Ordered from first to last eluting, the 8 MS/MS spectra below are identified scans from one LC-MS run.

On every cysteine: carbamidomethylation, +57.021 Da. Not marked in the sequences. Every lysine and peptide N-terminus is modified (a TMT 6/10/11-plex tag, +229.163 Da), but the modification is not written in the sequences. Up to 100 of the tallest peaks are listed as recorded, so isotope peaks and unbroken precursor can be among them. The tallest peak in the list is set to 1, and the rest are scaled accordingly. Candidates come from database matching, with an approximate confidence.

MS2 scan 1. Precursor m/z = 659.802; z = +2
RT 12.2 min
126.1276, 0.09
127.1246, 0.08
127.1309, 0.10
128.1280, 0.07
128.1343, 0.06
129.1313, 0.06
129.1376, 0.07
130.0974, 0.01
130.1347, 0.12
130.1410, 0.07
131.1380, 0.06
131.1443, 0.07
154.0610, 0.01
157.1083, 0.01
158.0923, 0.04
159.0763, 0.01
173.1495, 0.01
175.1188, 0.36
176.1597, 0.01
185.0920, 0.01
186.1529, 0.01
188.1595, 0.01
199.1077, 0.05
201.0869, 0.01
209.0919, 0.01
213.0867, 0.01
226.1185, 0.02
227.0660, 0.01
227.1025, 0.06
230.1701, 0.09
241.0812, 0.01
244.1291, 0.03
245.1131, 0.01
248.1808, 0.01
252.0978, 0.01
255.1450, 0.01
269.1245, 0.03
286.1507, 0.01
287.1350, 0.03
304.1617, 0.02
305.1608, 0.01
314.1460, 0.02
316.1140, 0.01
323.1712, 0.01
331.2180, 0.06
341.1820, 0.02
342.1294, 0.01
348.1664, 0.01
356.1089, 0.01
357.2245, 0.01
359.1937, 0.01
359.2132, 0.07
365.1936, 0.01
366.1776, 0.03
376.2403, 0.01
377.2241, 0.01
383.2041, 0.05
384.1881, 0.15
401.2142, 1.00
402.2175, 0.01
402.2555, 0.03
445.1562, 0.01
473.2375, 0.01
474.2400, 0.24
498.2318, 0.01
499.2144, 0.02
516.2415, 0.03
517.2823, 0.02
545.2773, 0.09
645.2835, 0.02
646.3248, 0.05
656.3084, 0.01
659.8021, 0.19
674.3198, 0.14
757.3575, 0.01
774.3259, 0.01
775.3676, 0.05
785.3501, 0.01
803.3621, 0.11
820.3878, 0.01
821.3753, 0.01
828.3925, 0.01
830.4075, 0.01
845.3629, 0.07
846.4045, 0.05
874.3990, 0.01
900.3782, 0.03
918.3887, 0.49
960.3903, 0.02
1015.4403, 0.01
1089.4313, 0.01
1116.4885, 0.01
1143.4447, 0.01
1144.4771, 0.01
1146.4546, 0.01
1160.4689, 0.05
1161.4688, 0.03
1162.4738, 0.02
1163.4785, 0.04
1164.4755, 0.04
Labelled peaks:
m/z 175.12: y1
m/z 304.16: y2
m/z 401.21: y3
m/z 516.24: y4
m/z 645.28: y5
m/z 774.33: y6
m/z 845.36: y7
m/z 960.39: y8
m/z 359.21: b1
m/z 474.24: b2
m/z 545.28: b3
m/z 674.32: b4
m/z 803.36: b5
m/z 918.39: b6
m/z 1015.44: b7
m/z 1144.48: b8
m/z 157.11: y1-18
m/z 158.09: y1-17
m/z 286.15: y2-18
m/z 287.14: y2-17
m/z 383.20: y3-18
m/z 384.19: y3-17
m/z 498.23: y4-18
m/z 499.21: y4-17
m/z 656.31: b4-18
m/z 785.35: b5-18
m/z 900.38: b6-18
m/z 331.22: a1
m/z 517.28: a3
m/z 646.32: a4
m/z 775.37: a5
m/z 1116.49: a8
m/z 659.80: parent^2
m/z 185.09: int. DP-28
m/z 199.11: int. PE-28
m/z 201.09: int. AE
m/z 209.09: int. PE-18
m/z 213.09: int. DP
m/z 227.10: int. PE
m/z 316.11: int. DAE
m/z 342.13: int. EDP
m/z 445.16: int. DAEE
m/z 230.17: intact tag
m/z 126.13: reporter
m/z 127.12: reporter
m/z 127.13: reporter
m/z 128.13: reporter
m/z 128.13: reporter
m/z 129.13: reporter
m/z 129.14: reporter
m/z 130.13: reporter
m/z 130.14: reporter
m/z 131.14: reporter
m/z 131.14: reporter
m/z 402.22: y3 iso1
Top hit: EDAEEDPER (prob. 99%)

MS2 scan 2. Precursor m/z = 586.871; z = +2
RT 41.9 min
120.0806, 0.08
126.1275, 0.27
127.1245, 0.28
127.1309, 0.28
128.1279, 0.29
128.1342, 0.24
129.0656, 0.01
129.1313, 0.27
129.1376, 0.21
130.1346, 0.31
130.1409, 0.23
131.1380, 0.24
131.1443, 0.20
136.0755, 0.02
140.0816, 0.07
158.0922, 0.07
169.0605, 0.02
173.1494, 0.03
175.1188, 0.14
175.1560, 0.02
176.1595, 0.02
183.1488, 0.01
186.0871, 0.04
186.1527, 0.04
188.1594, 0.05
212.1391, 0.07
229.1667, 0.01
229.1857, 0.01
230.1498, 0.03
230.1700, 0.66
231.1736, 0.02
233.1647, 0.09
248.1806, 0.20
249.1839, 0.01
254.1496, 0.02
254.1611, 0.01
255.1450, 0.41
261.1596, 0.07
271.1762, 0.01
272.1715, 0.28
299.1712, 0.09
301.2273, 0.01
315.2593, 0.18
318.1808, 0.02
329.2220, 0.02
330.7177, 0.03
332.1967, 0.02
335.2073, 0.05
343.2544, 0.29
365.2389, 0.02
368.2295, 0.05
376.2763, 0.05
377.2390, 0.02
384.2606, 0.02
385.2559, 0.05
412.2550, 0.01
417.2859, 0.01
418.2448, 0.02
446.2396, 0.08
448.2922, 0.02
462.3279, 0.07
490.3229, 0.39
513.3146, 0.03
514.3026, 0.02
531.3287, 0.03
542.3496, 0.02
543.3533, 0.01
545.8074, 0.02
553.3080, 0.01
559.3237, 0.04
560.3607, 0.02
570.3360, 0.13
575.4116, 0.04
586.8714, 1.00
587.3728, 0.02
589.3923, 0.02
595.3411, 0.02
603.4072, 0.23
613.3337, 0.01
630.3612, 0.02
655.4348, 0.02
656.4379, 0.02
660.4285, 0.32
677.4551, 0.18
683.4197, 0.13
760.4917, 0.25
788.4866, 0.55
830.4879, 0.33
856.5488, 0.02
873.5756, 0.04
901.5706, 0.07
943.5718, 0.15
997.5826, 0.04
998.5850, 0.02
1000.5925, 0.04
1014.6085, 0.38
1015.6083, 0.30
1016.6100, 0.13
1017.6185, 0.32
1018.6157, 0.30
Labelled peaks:
m/z 175.12: y1
m/z 272.17: y2
m/z 385.26: y3
m/z 513.31: y4
m/z 570.34: y5
m/z 683.42: y6
m/z 830.49: y7
m/z 343.25: b1
m/z 490.32: b2
m/z 603.41: b3
m/z 660.43: b4
m/z 788.49: b5
m/z 901.57: b6
m/z 158.09: y1-17
m/z 254.16: y2-18
m/z 255.15: y2-17
m/z 368.23: y3-17
m/z 553.31: y5-17
m/z 315.26: a1
m/z 462.33: a2
m/z 575.41: a3
m/z 760.49: a5
m/z 873.58: a6
m/z 586.87: parent^2
m/z 186.09: int. GQ
m/z 233.16: int. FI-28
m/z 261.16: int. FI
m/z 299.17: int. IGQ
m/z 318.18: int. FIG
m/z 412.26: int. IGQI
m/z 446.24: int. FIGQ
m/z 120.08: imm F
m/z 230.17: intact tag
m/z 126.13: reporter
m/z 127.12: reporter
m/z 127.13: reporter
m/z 128.13: reporter
m/z 128.13: reporter
m/z 129.13: reporter
m/z 129.14: reporter
m/z 130.13: reporter
m/z 130.14: reporter
m/z 131.14: reporter
m/z 131.14: reporter
m/z 231.17: intact tag iso1
m/z 587.37: parent^2 iso1
Top hit: LFIGQIPR (prob. 99%)

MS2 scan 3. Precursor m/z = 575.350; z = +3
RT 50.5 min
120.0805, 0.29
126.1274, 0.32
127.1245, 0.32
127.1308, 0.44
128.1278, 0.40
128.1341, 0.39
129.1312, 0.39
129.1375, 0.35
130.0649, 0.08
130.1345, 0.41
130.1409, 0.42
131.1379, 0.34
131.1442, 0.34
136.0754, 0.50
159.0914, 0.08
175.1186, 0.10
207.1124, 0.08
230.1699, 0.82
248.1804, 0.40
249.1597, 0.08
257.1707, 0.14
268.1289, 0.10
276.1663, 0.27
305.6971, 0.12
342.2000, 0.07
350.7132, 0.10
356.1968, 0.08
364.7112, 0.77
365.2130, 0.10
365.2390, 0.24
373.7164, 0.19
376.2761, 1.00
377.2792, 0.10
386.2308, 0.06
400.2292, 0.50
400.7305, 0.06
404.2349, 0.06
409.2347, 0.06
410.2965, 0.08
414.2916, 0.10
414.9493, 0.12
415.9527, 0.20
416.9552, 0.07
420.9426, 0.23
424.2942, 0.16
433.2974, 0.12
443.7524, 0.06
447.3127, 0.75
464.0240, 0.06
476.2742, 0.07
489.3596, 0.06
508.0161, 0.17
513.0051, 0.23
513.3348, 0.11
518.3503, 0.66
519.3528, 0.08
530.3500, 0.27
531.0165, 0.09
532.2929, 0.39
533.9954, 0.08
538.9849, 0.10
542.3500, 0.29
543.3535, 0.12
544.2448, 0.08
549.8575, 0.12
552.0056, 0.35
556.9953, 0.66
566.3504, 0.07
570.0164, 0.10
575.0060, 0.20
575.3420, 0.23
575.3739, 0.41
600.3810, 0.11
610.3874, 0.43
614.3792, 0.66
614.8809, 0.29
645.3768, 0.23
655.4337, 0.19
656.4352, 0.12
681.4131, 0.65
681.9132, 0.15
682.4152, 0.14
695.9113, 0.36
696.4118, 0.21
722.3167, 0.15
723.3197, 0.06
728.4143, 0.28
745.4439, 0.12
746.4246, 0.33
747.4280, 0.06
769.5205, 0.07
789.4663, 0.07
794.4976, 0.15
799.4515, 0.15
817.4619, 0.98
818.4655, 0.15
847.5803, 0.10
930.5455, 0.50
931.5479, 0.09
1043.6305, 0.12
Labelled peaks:
m/z 376.28: y1
m/z 447.31: y2
m/z 518.35: y3
m/z 681.41: y4
m/z 794.50: y5
m/z 404.23: b2
m/z 532.29: b3
m/z 645.38: b4
m/z 746.42: b5
m/z 817.46: b6
m/z 930.55: b7
m/z 1043.63: b8
m/z 695.91: y11-17^2
m/z 728.41: b5-18
m/z 799.45: b6-18
m/z 789.47: a6
m/z 136.08: imm Y
m/z 230.17: intact tag
m/z 126.13: reporter
m/z 127.12: reporter
m/z 127.13: reporter
m/z 128.13: reporter
m/z 128.13: reporter
m/z 129.13: reporter
m/z 129.14: reporter
m/z 130.13: reporter
m/z 130.14: reporter
m/z 131.14: reporter
m/z 131.14: reporter
m/z 377.28: y1 iso1
m/z 519.35: y3 iso1
m/z 682.42: y4 iso1
m/z 696.41: y11-17^2 iso1
m/z 747.43: b5 iso1
m/z 818.47: b6 iso1
m/z 931.55: b7 iso1
Top hit: SSQLTALLYAAK (prob. 99%)

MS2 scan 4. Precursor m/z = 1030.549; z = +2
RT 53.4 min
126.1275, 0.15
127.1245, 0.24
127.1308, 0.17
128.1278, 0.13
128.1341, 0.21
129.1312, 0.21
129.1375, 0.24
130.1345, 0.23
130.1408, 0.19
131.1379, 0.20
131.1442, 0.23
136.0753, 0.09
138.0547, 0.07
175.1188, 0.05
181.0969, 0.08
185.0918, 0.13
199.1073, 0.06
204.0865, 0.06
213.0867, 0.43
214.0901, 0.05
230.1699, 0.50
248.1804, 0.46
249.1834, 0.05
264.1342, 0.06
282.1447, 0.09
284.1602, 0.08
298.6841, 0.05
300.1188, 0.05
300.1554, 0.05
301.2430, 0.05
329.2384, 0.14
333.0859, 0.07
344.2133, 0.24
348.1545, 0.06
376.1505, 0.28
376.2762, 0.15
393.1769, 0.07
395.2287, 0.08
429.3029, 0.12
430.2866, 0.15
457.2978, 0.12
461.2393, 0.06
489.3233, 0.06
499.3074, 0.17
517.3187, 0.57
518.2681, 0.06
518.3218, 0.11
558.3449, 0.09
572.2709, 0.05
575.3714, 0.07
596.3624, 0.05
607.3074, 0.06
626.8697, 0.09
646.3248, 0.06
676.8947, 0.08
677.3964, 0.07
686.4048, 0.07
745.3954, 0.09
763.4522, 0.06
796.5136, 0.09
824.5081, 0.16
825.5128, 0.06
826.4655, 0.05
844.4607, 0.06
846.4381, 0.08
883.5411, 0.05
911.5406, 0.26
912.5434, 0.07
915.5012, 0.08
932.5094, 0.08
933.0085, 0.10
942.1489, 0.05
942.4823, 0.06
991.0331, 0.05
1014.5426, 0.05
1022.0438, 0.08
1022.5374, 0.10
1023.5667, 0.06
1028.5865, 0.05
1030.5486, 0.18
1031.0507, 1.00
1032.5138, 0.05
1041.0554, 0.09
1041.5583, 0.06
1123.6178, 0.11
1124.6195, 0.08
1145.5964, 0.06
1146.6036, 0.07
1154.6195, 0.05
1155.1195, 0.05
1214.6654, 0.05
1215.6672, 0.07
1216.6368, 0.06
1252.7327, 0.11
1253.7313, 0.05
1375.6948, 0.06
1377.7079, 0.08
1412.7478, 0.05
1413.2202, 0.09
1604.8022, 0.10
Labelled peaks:
m/z 175.12: y1
m/z 518.27: y5
m/z 646.32: y6
m/z 745.40: y7
m/z 844.46: y8
m/z 915.50: y9
m/z 1028.59: y10
m/z 1214.67: y11
m/z 344.21: b1
m/z 457.30: b2
m/z 558.34: b3
m/z 686.40: b4
m/z 846.44: b5
m/z 1032.51: b6
m/z 1145.60: b7
m/z 1216.64: b8
m/z 429.30: a2
m/z 1022.04: parent-17^2
m/z 1030.55: parent^2
m/z 230.17: intact tag
m/z 126.13: reporter
m/z 127.12: reporter
m/z 127.13: reporter
m/z 128.13: reporter
m/z 128.13: reporter
m/z 129.13: reporter
m/z 129.14: reporter
m/z 130.13: reporter
m/z 130.14: reporter
m/z 131.14: reporter
m/z 131.14: reporter
m/z 1022.54: parent-17^2 iso1
m/z 1146.60: b7 iso1
m/z 1215.67: y11 iso1
Top hit: NITQCWLAVVQGQASR (prob. 99%)

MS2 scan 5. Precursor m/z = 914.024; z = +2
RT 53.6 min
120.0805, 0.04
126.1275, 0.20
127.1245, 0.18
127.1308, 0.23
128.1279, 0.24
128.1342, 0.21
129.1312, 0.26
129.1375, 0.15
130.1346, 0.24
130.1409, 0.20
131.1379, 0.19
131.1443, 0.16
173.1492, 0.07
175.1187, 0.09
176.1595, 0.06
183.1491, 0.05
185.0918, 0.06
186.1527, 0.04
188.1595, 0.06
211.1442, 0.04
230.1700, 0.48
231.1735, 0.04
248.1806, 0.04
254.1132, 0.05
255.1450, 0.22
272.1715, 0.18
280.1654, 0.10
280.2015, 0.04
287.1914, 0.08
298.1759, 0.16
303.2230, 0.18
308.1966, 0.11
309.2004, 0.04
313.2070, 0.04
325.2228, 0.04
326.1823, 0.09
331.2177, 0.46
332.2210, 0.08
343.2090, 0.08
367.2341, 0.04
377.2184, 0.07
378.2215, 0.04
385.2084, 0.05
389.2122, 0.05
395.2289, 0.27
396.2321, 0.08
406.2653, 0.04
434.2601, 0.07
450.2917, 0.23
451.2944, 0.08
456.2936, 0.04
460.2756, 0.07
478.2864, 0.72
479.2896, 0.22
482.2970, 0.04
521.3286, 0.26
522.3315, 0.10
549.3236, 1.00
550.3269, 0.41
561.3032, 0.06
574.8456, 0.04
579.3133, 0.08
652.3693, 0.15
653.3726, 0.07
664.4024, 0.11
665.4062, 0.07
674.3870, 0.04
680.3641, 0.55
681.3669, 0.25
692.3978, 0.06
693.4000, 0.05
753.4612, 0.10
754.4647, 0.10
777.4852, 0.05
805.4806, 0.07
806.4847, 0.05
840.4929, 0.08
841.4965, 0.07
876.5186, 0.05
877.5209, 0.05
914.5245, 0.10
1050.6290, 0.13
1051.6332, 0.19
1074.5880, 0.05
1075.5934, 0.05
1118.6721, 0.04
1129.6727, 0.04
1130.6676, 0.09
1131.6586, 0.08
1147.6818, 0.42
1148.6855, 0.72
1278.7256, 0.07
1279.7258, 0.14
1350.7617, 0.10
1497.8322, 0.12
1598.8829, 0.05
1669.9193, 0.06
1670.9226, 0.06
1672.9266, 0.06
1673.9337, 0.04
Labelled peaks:
m/z 175.12: y1
m/z 272.17: y2
m/z 343.21: y3
m/z 456.29: y4
m/z 753.46: y7
m/z 840.49: y8
m/z 1050.63: y10
m/z 1147.68: y11
m/z 1278.73: y12
m/z 331.22: b1
m/z 478.29: b2
m/z 549.32: b3
m/z 680.36: b4
m/z 1074.59: b8
m/z 255.15: y2-17
m/z 326.18: y3-17
m/z 1129.67: y11-18
m/z 1130.67: y11-17
m/z 460.28: b2-18
m/z 303.22: a1
m/z 450.29: a2
m/z 521.33: a3
m/z 652.37: a4
m/z 183.15: int. PL-28
m/z 185.09: int. SP
m/z 211.14: int. PL
m/z 280.17: int. PLS-18
m/z 298.18: int. PLS
m/z 308.20: int. PPL
m/z 385.21: int. LSPS
m/z 395.23: int. PPLS
m/z 482.30: int. PSLIA
m/z 579.31: int. PPLSPS
m/z 120.08: imm F
m/z 230.17: intact tag
m/z 126.13: reporter
m/z 127.12: reporter
m/z 127.13: reporter
m/z 128.13: reporter
m/z 128.13: reporter
m/z 129.13: reporter
m/z 129.14: reporter
m/z 130.13: reporter
m/z 130.14: reporter
m/z 131.14: reporter
m/z 131.14: reporter
m/z 231.17: intact tag iso1
m/z 309.20: int. PPL iso1
m/z 332.22: b1 iso1
m/z 396.23: int. PPLS iso1
m/z 451.29: a2 iso1
m/z 479.29: b2 iso1
m/z 522.33: a3 iso1
m/z 550.33: b3 iso1
m/z 653.37: a4 iso1
m/z 681.37: b4 iso1
m/z 754.46: y7 iso1
m/z 841.50: y8 iso1
m/z 1075.59: b8 iso1
Top hit: TFAMPPLSPSLIAPR (prob. 99%)

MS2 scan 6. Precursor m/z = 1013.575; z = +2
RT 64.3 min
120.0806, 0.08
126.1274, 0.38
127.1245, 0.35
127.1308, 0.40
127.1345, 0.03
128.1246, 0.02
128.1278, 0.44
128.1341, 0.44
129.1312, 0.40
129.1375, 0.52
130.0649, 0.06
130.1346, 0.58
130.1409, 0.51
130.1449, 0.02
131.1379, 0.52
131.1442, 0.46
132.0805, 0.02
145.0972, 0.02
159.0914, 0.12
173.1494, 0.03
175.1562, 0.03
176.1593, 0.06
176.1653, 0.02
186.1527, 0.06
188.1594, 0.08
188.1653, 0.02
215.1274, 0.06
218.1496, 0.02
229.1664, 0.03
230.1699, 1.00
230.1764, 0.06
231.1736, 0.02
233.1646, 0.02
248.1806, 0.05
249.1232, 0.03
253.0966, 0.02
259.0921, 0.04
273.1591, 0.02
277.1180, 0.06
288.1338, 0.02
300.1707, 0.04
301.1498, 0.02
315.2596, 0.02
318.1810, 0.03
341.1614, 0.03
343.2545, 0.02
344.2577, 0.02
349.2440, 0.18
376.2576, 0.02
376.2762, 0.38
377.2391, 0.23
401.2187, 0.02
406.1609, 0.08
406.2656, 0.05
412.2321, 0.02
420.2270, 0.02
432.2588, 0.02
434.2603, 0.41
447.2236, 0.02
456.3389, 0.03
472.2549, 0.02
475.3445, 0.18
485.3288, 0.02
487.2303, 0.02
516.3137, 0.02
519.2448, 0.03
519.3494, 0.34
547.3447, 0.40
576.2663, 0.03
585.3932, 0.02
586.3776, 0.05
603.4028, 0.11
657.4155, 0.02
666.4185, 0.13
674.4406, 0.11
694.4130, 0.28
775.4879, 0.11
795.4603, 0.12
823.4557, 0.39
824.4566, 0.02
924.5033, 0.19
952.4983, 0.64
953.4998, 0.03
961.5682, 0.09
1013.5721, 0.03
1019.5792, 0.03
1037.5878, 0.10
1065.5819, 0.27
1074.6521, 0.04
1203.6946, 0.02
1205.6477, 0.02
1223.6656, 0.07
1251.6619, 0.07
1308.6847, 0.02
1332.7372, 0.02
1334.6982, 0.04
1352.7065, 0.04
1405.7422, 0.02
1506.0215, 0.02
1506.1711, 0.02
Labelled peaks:
m/z 376.28: y1
m/z 475.34: y2
m/z 603.40: y3
m/z 674.44: y4
m/z 775.49: y5
m/z 961.57: y6
m/z 1074.65: y7
m/z 1203.69: y8
m/z 1332.74: y9
m/z 377.24: b1
m/z 434.26: b2
m/z 547.34: b3
m/z 694.41: b4
m/z 823.46: b5
m/z 952.50: b6
m/z 1065.58: b7
m/z 1251.66: b8
m/z 1352.71: b9
m/z 585.39: y3-18
m/z 586.38: y3-17
m/z 657.42: y4-17
m/z 1334.70: b9-18
m/z 1405.74: b10-18
m/z 349.24: a1
m/z 406.27: a2
m/z 519.35: a3
m/z 666.42: a4
m/z 795.46: a5
m/z 924.50: a6
m/z 1037.59: a7
m/z 1223.67: a8
m/z 1013.57: parent^2
m/z 249.12: int. FE-28
m/z 259.09: int. EE
m/z 277.12: int. FE
m/z 288.13: int. WT
m/z 300.17: int. LW
m/z 301.15: int. TAQ
m/z 318.18: int. GLF
m/z 401.22: int. LWT
m/z 406.16: int. FEE
m/z 447.22: int. GLFE
m/z 472.25: int. LWTA
m/z 487.23: int. WTAQ
m/z 519.24: int. LFEE
m/z 120.08: imm F
m/z 159.09: imm W
m/z 230.17: intact tag
m/z 126.13: reporter
m/z 127.12: reporter
m/z 127.13: reporter
m/z 127.13: reporter
m/z 128.12: reporter
m/z 128.13: reporter
m/z 128.13: reporter
m/z 129.13: reporter
m/z 129.14: reporter
m/z 130.13: reporter
m/z 130.14: reporter
m/z 130.14: reporter
m/z 131.14: reporter
m/z 131.14: reporter
m/z 231.17: intact tag iso1
m/z 824.46: b5 iso1
m/z 953.50: b6 iso1
Top hit: FGLFEELWTAQVK (prob. 99%)

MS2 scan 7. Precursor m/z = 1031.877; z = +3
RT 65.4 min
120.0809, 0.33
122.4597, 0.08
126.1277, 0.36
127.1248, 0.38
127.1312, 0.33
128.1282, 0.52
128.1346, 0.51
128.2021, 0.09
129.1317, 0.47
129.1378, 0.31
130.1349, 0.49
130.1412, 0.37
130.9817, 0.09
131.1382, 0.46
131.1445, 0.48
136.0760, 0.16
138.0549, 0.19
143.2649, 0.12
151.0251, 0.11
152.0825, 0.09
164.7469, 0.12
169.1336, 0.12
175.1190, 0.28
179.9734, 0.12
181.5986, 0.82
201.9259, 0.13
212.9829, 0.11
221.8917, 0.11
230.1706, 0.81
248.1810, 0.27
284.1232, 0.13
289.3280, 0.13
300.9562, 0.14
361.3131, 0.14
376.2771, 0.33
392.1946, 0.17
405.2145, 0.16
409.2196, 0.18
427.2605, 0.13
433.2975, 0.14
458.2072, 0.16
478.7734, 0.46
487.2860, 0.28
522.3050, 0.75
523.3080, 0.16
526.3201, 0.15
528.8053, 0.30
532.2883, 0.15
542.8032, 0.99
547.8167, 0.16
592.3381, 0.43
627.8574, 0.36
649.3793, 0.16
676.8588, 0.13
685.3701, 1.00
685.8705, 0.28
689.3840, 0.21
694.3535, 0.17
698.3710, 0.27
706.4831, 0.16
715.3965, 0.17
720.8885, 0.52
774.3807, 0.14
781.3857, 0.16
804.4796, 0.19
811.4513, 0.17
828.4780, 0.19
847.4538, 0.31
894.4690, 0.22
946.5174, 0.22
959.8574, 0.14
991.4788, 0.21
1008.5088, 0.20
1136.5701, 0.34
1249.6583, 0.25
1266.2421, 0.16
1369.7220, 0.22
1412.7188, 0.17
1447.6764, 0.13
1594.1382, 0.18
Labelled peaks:
m/z 175.12: y1
m/z 409.22: y3
m/z 522.31: y4
m/z 694.35: y6
m/z 781.39: y7
m/z 894.47: y8
m/z 1008.51: y9
m/z 1136.57: y10
m/z 1249.66: y11
m/z 1412.72: y12
m/z 715.40: b4
m/z 828.48: b5
m/z 478.77: b6^2
m/z 542.80: b7^2
m/z 592.34: b8^2
m/z 627.86: b9^2
m/z 1369.72: b10
m/z 685.37: b10^2
m/z 720.89: b11^2
m/z 392.19: y3-17
m/z 991.48: y9-17
m/z 698.37: b4-17
m/z 811.45: b5-17
m/z 676.86: b10-17^2
m/z 405.21: int. LQY
m/z 120.08: imm F
m/z 136.08: imm Y
m/z 230.17: intact tag
m/z 126.13: reporter
m/z 127.12: reporter
m/z 127.13: reporter
m/z 128.13: reporter
m/z 128.13: reporter
m/z 129.13: reporter
m/z 129.14: reporter
m/z 130.13: reporter
m/z 130.14: reporter
m/z 131.14: reporter
m/z 131.14: reporter
m/z 523.31: y4 iso1
m/z 685.87: b10^2 iso1
Top hit: REEAIQQVADALQYLQNISGDIFSR (prob. 99%)

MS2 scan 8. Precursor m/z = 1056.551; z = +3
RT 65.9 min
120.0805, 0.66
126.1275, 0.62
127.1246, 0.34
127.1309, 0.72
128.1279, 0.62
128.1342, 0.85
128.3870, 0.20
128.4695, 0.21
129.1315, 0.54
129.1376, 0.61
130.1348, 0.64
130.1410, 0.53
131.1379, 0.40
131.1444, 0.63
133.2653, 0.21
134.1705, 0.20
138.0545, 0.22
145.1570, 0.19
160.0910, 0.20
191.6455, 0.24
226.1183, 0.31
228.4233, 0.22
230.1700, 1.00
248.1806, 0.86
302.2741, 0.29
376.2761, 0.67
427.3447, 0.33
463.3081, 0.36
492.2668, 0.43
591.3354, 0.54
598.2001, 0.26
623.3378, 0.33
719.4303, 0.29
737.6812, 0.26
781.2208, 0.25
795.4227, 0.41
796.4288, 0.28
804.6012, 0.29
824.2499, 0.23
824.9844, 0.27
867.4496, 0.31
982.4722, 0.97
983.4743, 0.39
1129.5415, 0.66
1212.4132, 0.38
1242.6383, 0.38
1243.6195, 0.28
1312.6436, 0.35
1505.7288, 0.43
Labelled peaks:
m/z 376.28: y1
m/z 463.31: y2
m/z 623.34: y3
m/z 795.42: y5
m/z 492.27: b2
m/z 591.34: b3
m/z 867.45: b5
m/z 982.47: b6
m/z 1129.54: b7
m/z 120.08: imm F
m/z 230.17: intact tag
m/z 126.13: reporter
m/z 127.12: reporter
m/z 127.13: reporter
m/z 128.13: reporter
m/z 128.13: reporter
m/z 129.13: reporter
m/z 129.14: reporter
m/z 130.13: reporter
m/z 130.14: reporter
m/z 131.14: reporter
m/z 131.14: reporter
m/z 796.43: y5 iso1
m/z 983.47: b6 iso1
Top hit: FDVFEDFISPTTAAQTLLFTACSK (prob. 90%)

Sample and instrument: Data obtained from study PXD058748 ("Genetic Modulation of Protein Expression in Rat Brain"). Sample origin: Rattus norvegicus. The sample: material: whole brain. The protease used was trypsin. The spectra come from Orbitrap Fusion, and fragmentation was by HCD.